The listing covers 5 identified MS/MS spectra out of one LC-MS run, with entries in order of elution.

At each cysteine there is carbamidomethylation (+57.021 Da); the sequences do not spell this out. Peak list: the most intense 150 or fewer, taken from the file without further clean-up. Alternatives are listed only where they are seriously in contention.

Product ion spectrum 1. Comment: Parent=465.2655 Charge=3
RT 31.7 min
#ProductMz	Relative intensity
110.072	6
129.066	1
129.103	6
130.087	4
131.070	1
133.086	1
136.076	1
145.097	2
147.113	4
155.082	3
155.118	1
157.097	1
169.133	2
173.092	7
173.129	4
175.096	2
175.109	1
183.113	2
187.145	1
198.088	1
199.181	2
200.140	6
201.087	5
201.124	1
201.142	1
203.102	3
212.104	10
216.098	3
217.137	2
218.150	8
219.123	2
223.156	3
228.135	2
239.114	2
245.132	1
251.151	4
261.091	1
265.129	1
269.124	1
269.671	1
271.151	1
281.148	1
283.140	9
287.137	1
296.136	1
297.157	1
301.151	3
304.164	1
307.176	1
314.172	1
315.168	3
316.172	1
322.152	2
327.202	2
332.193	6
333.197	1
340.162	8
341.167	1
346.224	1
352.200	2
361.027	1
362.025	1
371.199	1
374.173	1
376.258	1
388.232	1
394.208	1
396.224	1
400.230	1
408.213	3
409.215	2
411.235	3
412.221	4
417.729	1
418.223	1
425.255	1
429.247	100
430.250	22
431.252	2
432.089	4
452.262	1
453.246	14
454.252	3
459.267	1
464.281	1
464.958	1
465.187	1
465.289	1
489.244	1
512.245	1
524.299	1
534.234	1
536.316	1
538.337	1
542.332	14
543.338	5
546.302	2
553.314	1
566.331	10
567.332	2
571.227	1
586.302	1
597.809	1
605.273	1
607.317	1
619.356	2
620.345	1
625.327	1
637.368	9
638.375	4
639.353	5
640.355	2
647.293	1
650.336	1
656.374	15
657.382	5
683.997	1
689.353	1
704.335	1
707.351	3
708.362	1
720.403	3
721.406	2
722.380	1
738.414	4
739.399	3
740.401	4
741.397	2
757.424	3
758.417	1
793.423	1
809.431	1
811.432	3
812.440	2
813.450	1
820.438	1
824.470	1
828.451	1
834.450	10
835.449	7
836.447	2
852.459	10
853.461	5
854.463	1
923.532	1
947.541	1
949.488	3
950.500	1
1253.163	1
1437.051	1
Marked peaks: y1+ +K = 147.113, y2+ +A = 218.150, y3+ +N = 332.193, y4+ +P = 429.247, y5+ +L = 542.332, y6+ +N = 656.374, y7+ +T = 757.424, b2+ +TT = 203.102, b3+ +H = 340.162, b4+ +I = 453.246, b5+ +I = 566.331, b6+ +A = 637.368, b7+ +T = 738.414, b8+ +N = 852.459, y1-H2O+ = 129.103, y1-NH3+ = 130.087, y2-H2O+ = 200.140, y2-NH3+ = 201.124, y3-NH3+ = 315.168, y4-H2O+ = 411.235, y4-NH3+ = 412.221, y6-NH3+ = 639.353, y7-NH3+ = 740.401, y8-NH3+ = 811.432, y9-H2O+ = 923.532, b3-H2O+ = 322.152, b6-H2O+ = 619.356, b7-H2O+ = 720.403, b8-H2O+ = 834.450, b8-H2O++ = 417.729, b8-NH3++ = 418.223, b9-H2O+ = 947.541, a2+ = 175.109, a5+ = 538.337, internal AT-CO = 145.097, internal AT-H2O = 155.082, internal AT = 173.092, internal TN-H2O = 198.088, internal PN = 212.104, internal TN = 216.098, internal HI-CO = 223.156, internal NL = 228.135, internal TH = 239.114, internal HI = 251.151, internal ATN-H2O = 269.124, internal PNA = 283.140, internal ATN = 287.137, internal THI = 352.200, internal LPNA = 396.224, Imm-H = 110.072, y2-H2O+ 13C = 201.142, y3-NH3+ 13C = 316.172, y3+ 13C = 333.197, b3+ 13C = 341.167, y4+ 13C = 430.250, y4+ 13C2 = 431.252, b4+ 13C = 454.252, y5+ 13C = 543.338, b5+ 13C = 567.332, b6+ 13C = 638.375, y6-NH3+ 13C = 640.355, y6+ 13C = 657.382, b7-H2O+ 13C = 721.406, y8-NH3+ 13C = 812.440, y8-NH3+ 13C2 = 813.450, b8-H2O+ 13C = 835.449, b8-H2O+ 13C2 = 836.447, b8+ 13C = 853.461, b8+ 13C2 = 854.463
Peptide call: TTHIIATNLPNAK (99%)
Calculated mass: 1392.7725 Da
Source protein: DNA repair protein REV1 (REV1, Q9UBZ9)
Organism: Homo sapiens
Neutral mass: 1392.775 Da

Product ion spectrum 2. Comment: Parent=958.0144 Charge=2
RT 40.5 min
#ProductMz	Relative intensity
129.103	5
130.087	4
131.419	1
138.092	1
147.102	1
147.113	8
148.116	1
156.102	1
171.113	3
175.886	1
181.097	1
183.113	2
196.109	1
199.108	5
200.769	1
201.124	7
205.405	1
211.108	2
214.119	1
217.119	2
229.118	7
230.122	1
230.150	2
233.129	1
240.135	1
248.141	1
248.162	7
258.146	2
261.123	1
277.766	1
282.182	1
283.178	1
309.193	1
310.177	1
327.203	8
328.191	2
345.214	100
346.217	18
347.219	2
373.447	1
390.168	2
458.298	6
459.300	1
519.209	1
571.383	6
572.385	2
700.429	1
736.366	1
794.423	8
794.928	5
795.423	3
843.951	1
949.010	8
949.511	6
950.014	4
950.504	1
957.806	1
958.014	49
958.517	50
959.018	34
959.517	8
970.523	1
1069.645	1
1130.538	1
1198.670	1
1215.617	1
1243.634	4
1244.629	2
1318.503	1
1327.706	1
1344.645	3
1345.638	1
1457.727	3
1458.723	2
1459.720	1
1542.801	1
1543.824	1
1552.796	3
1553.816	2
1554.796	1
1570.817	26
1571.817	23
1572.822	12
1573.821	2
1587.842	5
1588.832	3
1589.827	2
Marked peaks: y1+ +K = 147.113, y2+ +T = 248.162, y3+ +P = 345.214, y4+ +I = 458.298, y5+ +L = 571.383, y6+ +E = 700.429, y9+ +NRV = 1069.645, y13+ = 1587.842, y13++ = 794.423, y14++ +V = 843.951, b2+ +EV = 229.118, b3+ +V = 328.191, b11+ = 1344.645, b12+ +L = 1457.727, b13+ +I = 1570.817, y1-H2O+ = 129.103, y1-NH3+ = 130.087, y2-H2O+ = 230.150, y3-H2O+ = 327.203, b2-H2O+ = 211.108, b3-H2O+ = 310.177, b13-H2O+ = 1552.796, a2+ = 201.124, precursor-H2O++ = 949.010, precursor++ = 958.014, internal PT-CO = 171.113, internal PT-H2O = 181.097, internal PT = 199.108, internal PY-CO = 233.129, internal PY = 261.123, internal PYE = 390.168, internal PYEE = 519.209, y1+ 13C = 148.116, b2+ 13C = 230.122, y3+ 13C = 346.217, y3+ 13C2 = 347.219, y4+ 13C = 459.300, y5+ 13C = 572.385, y13++ 13C = 794.928, y13++ 13C2 = 795.423, precursor-H2O++ 13C = 949.511, precursor-H2O++ 13C2 = 950.014, precursor++ 13C = 958.517, precursor++ 13C2 = 959.018, precursor++ 13C3 = 959.517, b11+ 13C = 1345.638, b12+ 13C = 1458.723, b12+ 13C2 = 1459.720, b13+ 13C = 1571.817, b13+ 13C2 = 1572.822, b13+ 13C3 = 1573.821
Peptide call: EVVPYEENRVELIPTK (90%)
Calculated mass: 1914.0098 Da
Source protein: Tyrosine-protein phosphatase non-receptor type 14 (PTPN14, Q15678)
Organism: Homo sapiens
Neutral mass: 1914.014 Da

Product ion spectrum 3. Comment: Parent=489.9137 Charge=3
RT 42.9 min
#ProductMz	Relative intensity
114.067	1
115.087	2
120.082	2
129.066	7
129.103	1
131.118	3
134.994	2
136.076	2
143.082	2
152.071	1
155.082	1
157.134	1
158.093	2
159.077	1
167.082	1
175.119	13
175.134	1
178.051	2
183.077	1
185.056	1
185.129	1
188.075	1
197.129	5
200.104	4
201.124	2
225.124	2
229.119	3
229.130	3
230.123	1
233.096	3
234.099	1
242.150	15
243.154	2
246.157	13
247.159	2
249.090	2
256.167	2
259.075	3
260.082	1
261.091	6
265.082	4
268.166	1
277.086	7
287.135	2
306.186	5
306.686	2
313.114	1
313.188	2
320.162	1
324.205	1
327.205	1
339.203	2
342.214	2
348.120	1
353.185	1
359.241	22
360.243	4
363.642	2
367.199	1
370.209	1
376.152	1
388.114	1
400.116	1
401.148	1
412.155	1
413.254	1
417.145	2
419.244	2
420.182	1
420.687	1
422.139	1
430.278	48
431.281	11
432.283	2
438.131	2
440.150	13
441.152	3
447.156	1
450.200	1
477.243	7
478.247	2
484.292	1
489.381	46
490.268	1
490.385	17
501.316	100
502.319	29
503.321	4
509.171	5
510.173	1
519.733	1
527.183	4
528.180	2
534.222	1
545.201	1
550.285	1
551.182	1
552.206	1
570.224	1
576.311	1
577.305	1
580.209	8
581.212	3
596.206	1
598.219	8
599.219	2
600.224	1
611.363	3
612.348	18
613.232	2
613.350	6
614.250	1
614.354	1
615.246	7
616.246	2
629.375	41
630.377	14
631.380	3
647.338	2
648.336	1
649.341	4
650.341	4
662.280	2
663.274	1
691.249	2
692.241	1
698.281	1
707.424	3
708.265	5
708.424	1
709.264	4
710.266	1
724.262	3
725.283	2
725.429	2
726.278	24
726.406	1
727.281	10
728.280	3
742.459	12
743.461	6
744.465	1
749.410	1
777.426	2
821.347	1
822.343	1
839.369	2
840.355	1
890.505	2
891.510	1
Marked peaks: y1+ +R = 175.119, y2+ +A = 246.157, y3+ +L = 359.241, y4+ +A = 430.278, y5+ +A = 501.316, y6+ +Q = 629.375, y7+ +L = 742.459, b2+ +M[Oxidation]E = 277.086, b3+ +Y = 440.150, b4+ +S = 527.183, b5+ +A = 598.219, b6+ +Q = 726.278, b7+ +L = 839.369, y1-NH3+ = 158.093, y2-NH3+ = 229.130, y3-NH3+ = 342.214, y4-NH3+ = 413.254, y5-NH3+ = 484.292, y6-NH3+ = 612.348, y7-NH3+ = 725.429, b2-H2O+ = 259.075, b3-CH4SO+ = 376.152, b3-H2O+ = 422.139, b4-H2O+ = 509.171, b5-CH4SO+ = 534.222, b5-H2O+ = 580.209, b6-CH4SO+ = 662.280, b6-H2O+ = 708.265, b7-H2O+ = 821.347, b7-NH3+ = 822.343, a2+ = 249.090, a3+ = 412.155, a5+ = 570.224, a6+ = 698.281, internal AA-CO = 115.087, internal AA = 143.082, internal AL-CO = 157.134, internal SA = 159.077, internal AL = 185.129, internal AQ = 200.104, internal QL = 242.150, internal AAL = 256.167, internal SAQ = 287.135, internal AQL = 313.188, internal AALA = 327.205, internal QLQ = 370.209, internal YSAQ = 450.200, Imm-Y = 136.076, internal QL 13C = 243.154, y2+ 13C = 247.159, y3+ 13C = 360.243, y4+ 13C = 431.281, y4+ 13C2 = 432.283, b3+ 13C = 441.152, y5+ 13C = 502.319, y5+ 13C2 = 503.321, b4-H2O+ 13C = 510.173, b5-H2O+ 13C = 581.212, b5+ 13C = 599.219, b5+ 13C2 = 600.224, y6-NH3+ 13C = 613.350, y6-NH3+ 13C2 = 614.354, y6+ 13C = 630.377, y6+ 13C2 = 631.380, b6-H2O+ 13C = 709.264, b6-H2O+ 13C2 = 710.266, b6+ 13C = 727.281, b6+ 13C2 = 728.280, y7+ 13C = 743.461, y7+ 13C2 = 744.465
Peptide call: M[Oxidation]EYSAQLQAALAR (99%)
Calculated mass: 1466.7188 Da
Source protein: Tyrosine-protein phosphatase non-receptor type 14 (PTPN14, Q15678)
Organism: Homo sapiens
Neutral mass: 1466.719 Da

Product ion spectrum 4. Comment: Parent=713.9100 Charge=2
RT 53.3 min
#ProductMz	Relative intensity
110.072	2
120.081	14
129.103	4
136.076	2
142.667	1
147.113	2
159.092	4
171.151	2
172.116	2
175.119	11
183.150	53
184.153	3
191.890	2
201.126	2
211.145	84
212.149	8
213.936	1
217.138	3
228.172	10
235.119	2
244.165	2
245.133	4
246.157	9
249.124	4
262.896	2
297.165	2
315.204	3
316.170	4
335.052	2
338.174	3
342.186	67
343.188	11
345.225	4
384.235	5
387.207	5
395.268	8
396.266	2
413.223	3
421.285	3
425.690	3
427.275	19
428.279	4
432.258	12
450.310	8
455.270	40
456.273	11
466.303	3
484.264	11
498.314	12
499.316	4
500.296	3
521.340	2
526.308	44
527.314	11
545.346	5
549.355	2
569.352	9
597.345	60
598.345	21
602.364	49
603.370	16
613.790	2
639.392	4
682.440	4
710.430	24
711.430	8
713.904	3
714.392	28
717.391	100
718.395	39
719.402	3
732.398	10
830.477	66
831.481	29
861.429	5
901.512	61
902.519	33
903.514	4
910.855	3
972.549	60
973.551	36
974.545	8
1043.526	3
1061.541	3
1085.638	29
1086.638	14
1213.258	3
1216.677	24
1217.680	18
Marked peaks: y1+ +R = 175.119, y2+ +A = 246.157, y3+ +V = 345.225, y4+ +S = 432.258, y5+ +L = 545.346, y6+ +G = 602.364, y7+ +N[Deamidated] = 717.391, y8+ +L = 830.477, y9+ +A = 901.512, y10+ +A = 972.549, y11+ +L = 1085.638, y12+ +M = 1216.677, b2+ +PL = 211.145, b3+ +M = 342.186, b4+ +L = 455.270, b5+ +A = 526.308, b6+ +A = 597.345, b7+ +L = 710.430, a2+ = 183.150, a4+ = 427.275, a5+ = 498.314, a6+ = 569.352, internal LS = 201.126, internal LM-CO = 217.138, internal LM = 245.133, internal MLA = 316.170, internal MLAA = 387.207, a2+ 13C = 184.153, b2+ 13C = 212.149, b3+ 13C = 343.188, a4+ 13C = 428.279, b4+ 13C = 456.273, a5+ 13C = 499.316, b5+ 13C = 527.314, b6+ 13C = 598.345, y6+ 13C = 603.370, b7+ 13C = 711.430, y7+ 13C = 718.395, y7+ 13C2 = 719.402, y8+ 13C = 831.481, y9+ 13C = 902.519, y9+ 13C2 = 903.514, y10+ 13C = 973.551, y10+ 13C2 = 974.545, y11+ 13C = 1086.638, y12+ 13C = 1217.680
Peptide call: PLMLAALN[Deamidated]GLSVAR (99%)
Calculated mass: 1425.8014 Da
Source protein: Tyrosine-protein phosphatase non-receptor type 14 (PTPN14, Q15678)
Organism: Homo sapiens
Neutral mass: 1425.805 Da

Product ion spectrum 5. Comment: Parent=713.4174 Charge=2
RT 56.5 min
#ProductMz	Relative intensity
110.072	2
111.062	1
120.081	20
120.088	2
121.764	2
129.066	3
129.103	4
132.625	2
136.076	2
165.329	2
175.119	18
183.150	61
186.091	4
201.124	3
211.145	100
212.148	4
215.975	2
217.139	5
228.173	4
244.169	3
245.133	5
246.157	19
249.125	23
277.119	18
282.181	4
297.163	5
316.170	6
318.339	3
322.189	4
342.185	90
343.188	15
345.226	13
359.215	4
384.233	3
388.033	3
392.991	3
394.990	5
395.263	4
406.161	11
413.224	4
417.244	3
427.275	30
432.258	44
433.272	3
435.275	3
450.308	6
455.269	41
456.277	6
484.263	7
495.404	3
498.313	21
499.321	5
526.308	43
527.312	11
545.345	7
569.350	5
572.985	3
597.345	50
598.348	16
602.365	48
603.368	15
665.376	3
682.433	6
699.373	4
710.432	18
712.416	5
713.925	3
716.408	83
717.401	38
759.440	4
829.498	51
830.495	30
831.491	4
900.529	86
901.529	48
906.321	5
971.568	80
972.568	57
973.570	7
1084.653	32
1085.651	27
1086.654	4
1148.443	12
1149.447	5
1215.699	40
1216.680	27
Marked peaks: y1+ +R = 175.119, y2+ +A = 246.157, y3+ +V = 345.226, y4+ +S = 432.258, y5+ +L = 545.345, y6+ +G = 602.365, y7+ +N = 716.408, y8+ +L = 829.498, y9+ +A = 900.529, y10+ +A = 971.568, y11+ +L = 1084.653, y12+ +M = 1215.699, b2+ +PL = 211.145, b3+ +M = 342.185, b4+ +L = 455.269, b5+ +A = 526.308, b6+ +A = 597.345, b7+ +L = 710.432, a2+ = 183.150, a4+ = 427.275, a5+ = 498.313, a6+ = 569.350, a7+ = 682.433, internal LS = 201.124, internal LM-CO = 217.139, internal LM = 245.133, internal MLA = 316.170, b2+ 13C = 212.148, b3+ 13C = 343.188, b4+ 13C = 456.277, a5+ 13C = 499.321, b5+ 13C = 527.312, b6+ 13C = 598.348, y6+ 13C = 603.368, y8+ 13C = 830.495, y8+ 13C2 = 831.491, y9+ 13C = 901.529, y10+ 13C = 972.568, y10+ 13C2 = 973.570, y11+ 13C = 1085.651, y11+ 13C2 = 1086.654
Peptide call: PLMLAALNGLSVAR (99%)
Calculated mass: 1424.8174 Da
Source protein: Tyrosine-protein phosphatase non-receptor type 14 (PTPN14, Q15678)
Organism: Homo sapiens
Neutral mass: 1424.820 Da

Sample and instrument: The specimen is from Homo sapiens. Digestion was done with trypsin. Fragmentation type: HCD.